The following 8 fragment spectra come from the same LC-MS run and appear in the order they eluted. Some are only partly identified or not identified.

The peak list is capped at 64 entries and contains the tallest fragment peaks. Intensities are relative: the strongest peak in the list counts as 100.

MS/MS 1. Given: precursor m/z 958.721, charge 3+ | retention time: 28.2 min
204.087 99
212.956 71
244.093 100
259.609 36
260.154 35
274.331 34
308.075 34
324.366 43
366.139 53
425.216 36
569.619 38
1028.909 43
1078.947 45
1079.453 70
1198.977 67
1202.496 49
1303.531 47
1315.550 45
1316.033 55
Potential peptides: {"DQSEQETSDADQ[+0.9840]HVTSNASDSESSYR": "very low, 35%", "DQSEQETSDADQHVTSNASDSESSYR picked at isotope +1": "very low, 15%", "DQSEQ[+0.9840]ETSDADQHVTSNASDSESSYR": "very low, 5%"}
Interpreted peaks for the leading candidate: 244.093 = b(2); 425.216 = y(3); 1028.909 = y(19) 2+; 1079.453 = y(20) 2+; 1198.977 = y(22)-H2O 2+; 1202.496 = y(11); 1303.531 = y(12); 1316.033 = y(24) 2+

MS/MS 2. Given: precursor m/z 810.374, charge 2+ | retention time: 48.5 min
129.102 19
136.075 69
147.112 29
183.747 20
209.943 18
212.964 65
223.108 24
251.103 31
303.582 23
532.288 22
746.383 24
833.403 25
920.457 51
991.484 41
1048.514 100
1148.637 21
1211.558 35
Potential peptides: {"YSGTYGASVSDE[+14.0157]ELK": "low, 45%", "YSGTYGASVSDEE[+14.0157]LK": "low, 45%"}
Interpreted peaks for the leading candidate: 129.102 = y(1)-H2O; 136.075 = Y immonium; 147.112 = y(1); 223.108 = a(2); 251.103 = b(2); 532.288 = y(4); 833.403 = y(7); 920.457 = y(8); 991.484 = y(9); 1048.514 = y(10); 1211.558 = y(11)

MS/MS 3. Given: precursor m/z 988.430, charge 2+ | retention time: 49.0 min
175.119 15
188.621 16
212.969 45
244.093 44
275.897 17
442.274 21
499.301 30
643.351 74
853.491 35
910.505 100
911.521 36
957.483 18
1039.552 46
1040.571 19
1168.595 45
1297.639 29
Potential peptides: {"AGASDM[+15.9949]EEEEGPLGSGPGLR picked at isotope +1": "high, 90%"}
Interpreted peaks: 175.119 = y(1); 442.274 = y(4); 499.301 = y(5); 643.351 = y(7); 853.491 = y(9); 910.505 = y(10); 1039.552 = y(11); 1168.595 = y(12); 1297.639 = y(13)

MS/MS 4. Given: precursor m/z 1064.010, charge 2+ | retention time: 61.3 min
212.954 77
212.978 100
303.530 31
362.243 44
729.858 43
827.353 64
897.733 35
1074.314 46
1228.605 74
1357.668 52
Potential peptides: no reliable match

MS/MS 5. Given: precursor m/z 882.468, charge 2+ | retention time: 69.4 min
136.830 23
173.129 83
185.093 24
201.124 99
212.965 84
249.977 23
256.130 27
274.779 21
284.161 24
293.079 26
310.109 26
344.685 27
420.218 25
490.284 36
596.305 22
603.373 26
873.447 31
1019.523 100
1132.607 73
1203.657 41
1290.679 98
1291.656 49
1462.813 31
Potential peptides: {"TVTTASALDEATLTELK": "high, 90%"}
Interpreted peaks: 173.129 = a(2); 201.124 = b(2); 284.161 = b(3)-H2O; 490.284 = y(4); 603.373 = y(5); 1019.523 = y(9); 1132.607 = y(10); 1203.657 = y(11); 1290.679 = y(12)

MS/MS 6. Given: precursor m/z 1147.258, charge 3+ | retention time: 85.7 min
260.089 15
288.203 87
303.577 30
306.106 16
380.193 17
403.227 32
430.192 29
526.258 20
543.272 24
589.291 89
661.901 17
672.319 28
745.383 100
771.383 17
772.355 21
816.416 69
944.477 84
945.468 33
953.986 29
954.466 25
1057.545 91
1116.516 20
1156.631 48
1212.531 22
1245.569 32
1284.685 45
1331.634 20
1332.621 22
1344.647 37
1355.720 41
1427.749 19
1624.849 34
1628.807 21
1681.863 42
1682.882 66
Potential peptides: {"GSDVALEVM[+15.9949]DNALLALQGPTAAQVLQAGVADDLR picked at isotope +2": "high, 95%"}
Interpreted peaks: 260.089 = b(3); 288.203 = y(2); 403.227 = y(3); 430.192 = b(5); 543.272 = b(6); 589.291 = y(5); 672.319 = b(7); 745.383 = y(7); 771.383 = b(8); 816.416 = y(8); 944.477 = y(9); 1057.545 = y(10); 1156.631 = y(11); 1284.685 = y(12); 1331.634 = b(13); 1355.720 = y(13); 1624.849 = y(16); 1628.807 = b(16); 1681.863 = y(17)

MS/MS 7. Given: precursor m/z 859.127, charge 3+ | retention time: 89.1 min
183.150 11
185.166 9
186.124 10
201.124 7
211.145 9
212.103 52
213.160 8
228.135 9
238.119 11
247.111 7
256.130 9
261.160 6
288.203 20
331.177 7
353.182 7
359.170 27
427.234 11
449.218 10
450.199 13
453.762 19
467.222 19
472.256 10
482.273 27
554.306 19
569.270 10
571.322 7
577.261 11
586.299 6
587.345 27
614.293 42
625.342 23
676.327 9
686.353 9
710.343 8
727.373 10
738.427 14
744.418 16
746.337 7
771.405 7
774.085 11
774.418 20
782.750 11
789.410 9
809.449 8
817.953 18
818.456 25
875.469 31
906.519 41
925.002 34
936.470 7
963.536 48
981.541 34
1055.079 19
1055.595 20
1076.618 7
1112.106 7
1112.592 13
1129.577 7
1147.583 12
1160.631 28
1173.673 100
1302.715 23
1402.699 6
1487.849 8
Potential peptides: {"[+27.9949]-LNPNFLVDFGKEPLGPALAHELR": "high, 90%"}
Interpreted peaks: 183.150 = internal PL-CO; 185.166 = internal LV-CO; 186.124 = internal GK; 211.145 = internal PL; 212.103 = internal NP; 213.160 = internal LV; 228.135 = a(2); 238.119 = b(2)-H2O; 256.130 = b(2); 261.160 = internal FL; 288.203 = y(2); 353.182 = b(3); 359.170 = internal PNF; 449.218 = b(4)-H2O; 450.199 = b(4)-NH3; 453.762 = y(8) 2+; 467.222 = b(4); 472.256 = internal PNFL; 482.273 = y(9) 2+; 554.306 = y(4); 571.322 = internal PNFLV; 586.299 = a(5); 587.345 = y(11) 2+; 614.293 = b(5); 625.342 = y(5); 686.353 = internal PNFLVD; 710.343 = b(6)-NH3; 727.373 = b(6); 738.427 = y(6); 744.418 = y(14) 2+; 774.085 = y(21) 3+; 774.418 = y(21) 3+ isotope; 817.953 = y(15) 2+; 818.456 = y(15) 2+ isotope; 875.469 = y(16) 2+; 906.519 = y(8); 925.002 = y(17) 2+; 963.536 = y(9); 981.541 = y(18) 2+; 1055.079 = y(19) 2+; 1076.618 = y(10); 1112.106 = y(20) 2+; 1160.631 = y(21) 2+; 1173.673 = y(11); 1302.715 = y(12); 1402.699 = b(12); 1487.849 = y(14)

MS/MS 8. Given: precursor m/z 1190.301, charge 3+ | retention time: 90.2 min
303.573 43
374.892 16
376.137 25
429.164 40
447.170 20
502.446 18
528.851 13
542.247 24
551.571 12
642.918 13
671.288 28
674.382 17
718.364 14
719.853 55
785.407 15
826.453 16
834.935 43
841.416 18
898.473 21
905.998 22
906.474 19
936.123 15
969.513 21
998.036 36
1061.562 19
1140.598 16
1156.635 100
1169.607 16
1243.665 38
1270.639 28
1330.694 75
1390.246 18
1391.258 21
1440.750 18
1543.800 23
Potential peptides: {"ELPPSEFLQVAEATWLVLNVSSPSGAAVQAAGVTK picked at isotope +2": "low, 60%"}
Interpreted peaks: 674.382 = y(7); 1140.598 = b(10); 1156.635 = y(13); 1169.607 = y(24)-H2O 2+; 1243.665 = y(14); 1330.694 = y(15); 1543.800 = y(17)

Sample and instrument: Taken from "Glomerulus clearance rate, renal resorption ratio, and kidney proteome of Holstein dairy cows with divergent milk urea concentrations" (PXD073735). The sample comes from Bos taurus. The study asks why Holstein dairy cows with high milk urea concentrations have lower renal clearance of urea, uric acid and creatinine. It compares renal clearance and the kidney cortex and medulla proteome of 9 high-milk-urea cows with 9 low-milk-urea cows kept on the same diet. The sample: strain: German Holstein; material: kidney cortex and medulla; medium: total mixed ration, 15% crude protein. Cleavage enzyme: trypsin. The experiment used Q Exactive HF as its mass spectrometer.